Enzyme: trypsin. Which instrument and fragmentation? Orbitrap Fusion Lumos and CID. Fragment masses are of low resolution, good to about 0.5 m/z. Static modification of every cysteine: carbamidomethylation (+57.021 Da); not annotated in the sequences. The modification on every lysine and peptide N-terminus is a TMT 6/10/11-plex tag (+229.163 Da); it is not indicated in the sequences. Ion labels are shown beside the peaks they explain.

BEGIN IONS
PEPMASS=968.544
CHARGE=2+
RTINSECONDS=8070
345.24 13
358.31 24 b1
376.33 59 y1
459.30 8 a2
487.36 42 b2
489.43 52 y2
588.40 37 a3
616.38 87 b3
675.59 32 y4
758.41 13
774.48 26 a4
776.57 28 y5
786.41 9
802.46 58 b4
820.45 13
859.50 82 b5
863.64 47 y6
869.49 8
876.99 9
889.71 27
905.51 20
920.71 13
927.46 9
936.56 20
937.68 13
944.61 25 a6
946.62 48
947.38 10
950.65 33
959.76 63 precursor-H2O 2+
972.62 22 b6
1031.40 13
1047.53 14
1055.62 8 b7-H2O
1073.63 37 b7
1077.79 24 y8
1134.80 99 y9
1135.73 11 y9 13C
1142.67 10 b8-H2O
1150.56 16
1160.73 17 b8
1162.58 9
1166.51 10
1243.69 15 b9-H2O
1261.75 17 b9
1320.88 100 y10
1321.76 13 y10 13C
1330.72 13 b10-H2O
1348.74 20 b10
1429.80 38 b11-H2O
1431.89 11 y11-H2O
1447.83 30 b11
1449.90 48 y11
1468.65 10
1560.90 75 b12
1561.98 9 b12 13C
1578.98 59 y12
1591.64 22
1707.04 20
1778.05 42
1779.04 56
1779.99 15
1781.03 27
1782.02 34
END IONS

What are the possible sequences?
QEEWGLTSTSVLK
Estimated confidence: confident
Not ruled out: none close

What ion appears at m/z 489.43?
What appears at m/z 489.43 is y2, namely the last 2 residues (LK), charge 1+.

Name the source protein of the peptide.
R3H and coiled-coil domain-containing protein 1 (R3HCC1, Q9Y3T6), residues 146 to 158.

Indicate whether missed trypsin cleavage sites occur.
No site was missed.